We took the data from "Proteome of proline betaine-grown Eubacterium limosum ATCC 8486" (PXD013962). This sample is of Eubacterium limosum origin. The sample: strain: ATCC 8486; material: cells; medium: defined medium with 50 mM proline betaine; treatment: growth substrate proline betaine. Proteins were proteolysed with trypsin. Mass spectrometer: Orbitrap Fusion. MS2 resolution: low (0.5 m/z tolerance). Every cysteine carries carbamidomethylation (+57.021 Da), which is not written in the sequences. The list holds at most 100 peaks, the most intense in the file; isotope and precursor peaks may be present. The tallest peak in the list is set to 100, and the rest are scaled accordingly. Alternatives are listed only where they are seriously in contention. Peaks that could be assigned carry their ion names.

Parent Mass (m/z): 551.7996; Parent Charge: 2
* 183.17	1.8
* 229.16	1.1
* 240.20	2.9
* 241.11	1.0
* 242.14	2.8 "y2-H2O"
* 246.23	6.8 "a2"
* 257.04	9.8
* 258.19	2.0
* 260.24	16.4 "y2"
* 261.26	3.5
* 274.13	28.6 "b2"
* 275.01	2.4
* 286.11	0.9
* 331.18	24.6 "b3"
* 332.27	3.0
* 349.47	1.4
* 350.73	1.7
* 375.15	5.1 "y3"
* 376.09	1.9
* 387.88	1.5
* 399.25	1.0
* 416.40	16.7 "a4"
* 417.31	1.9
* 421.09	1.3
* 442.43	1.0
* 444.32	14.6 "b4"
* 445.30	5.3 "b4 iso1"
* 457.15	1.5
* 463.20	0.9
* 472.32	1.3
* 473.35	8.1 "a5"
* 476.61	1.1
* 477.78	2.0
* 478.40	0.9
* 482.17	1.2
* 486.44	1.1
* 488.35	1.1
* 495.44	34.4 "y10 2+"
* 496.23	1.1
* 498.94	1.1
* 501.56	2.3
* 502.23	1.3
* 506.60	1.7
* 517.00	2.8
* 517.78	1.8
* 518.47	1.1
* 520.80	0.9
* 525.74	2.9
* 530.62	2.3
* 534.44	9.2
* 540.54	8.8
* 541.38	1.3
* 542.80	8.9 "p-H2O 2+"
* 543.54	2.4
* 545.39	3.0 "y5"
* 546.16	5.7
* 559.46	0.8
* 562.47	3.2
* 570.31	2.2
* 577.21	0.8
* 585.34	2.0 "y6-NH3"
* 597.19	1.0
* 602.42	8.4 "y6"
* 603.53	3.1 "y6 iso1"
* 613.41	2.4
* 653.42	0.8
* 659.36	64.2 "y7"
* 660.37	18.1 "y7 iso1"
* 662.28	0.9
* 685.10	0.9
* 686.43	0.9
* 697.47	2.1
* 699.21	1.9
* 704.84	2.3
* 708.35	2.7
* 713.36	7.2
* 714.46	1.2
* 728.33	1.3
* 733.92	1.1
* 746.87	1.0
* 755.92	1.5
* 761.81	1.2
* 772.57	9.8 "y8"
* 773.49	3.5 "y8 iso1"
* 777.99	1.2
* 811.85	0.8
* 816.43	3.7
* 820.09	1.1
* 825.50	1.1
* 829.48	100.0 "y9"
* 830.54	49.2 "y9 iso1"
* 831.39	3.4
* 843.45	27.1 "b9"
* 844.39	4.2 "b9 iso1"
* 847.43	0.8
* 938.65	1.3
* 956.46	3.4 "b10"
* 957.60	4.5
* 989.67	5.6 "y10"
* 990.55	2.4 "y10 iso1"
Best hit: ICGIGGGLDIK
Posterior probability: 99%
Mods: only the fixed ones
Chemical formula: C47H83N13O15S
Monoisotopic mass: 1101.5852 Da
Mass error: -0.5 ppm
Cleavages seen: 9 of 10
Neutral mass: 1101.585 Da